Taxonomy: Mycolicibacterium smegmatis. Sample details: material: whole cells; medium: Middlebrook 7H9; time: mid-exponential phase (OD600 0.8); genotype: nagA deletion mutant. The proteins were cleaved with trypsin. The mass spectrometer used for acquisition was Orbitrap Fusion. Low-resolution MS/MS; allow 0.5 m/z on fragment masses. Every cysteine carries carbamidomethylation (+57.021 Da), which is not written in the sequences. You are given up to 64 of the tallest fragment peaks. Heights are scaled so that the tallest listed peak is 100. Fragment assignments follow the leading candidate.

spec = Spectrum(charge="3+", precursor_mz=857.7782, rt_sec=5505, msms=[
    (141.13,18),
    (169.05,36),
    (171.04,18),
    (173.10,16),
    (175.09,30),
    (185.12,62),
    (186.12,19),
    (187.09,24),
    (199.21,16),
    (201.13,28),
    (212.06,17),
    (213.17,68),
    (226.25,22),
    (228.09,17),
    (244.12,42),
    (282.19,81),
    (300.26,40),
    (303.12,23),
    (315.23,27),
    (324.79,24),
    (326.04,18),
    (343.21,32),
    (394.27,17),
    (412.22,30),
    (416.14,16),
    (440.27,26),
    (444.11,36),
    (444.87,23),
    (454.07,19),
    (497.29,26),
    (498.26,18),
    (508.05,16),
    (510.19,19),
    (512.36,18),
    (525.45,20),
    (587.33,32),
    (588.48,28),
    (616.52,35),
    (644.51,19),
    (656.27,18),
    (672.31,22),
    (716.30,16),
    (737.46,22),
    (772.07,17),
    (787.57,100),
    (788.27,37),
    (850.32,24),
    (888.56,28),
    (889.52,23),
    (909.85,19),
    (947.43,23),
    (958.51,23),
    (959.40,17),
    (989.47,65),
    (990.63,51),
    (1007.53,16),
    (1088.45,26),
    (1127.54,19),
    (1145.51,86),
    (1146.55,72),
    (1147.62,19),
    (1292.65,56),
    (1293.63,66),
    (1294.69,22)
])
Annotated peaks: y14++ at 787.57, y10+ at 1145.51, b3-H2O+ at 282.19, y10+ iso1 at 1146.55, b2+ at 213.17, y8+ at 989.47, a2+ at 185.12, y11+ at 1292.65, y8+ iso1 at 990.63, b3+ at 300.26, y4+ at 587.33, y1+ at 175.09, y7+ at 888.56, y9+ at 1088.45, y3+ at 440.27, y18++ at 958.51, y2+ at 303.12, b7-H2O+ at 737.46, y14+++ at 525.45, y10-H2O+ or y21-H2O++ at 1127.54, b6+ at 656.27, y6++ at 394.27, y5+ at 716.30
Top candidate: LVSLNEVGGEPALFGVTTAEFHQR, 99%
Modified residues: none | Molecular formula: C115H179N31O36 | Theoretical neutral mass: 2570.3129 Da | Protein: Putative maltooligosyltrehalose synthase (MSMEG3192, A4ZHS7) | Order not shown by the fragments: L1-V2, L4-E6, V7-E10, P11-L13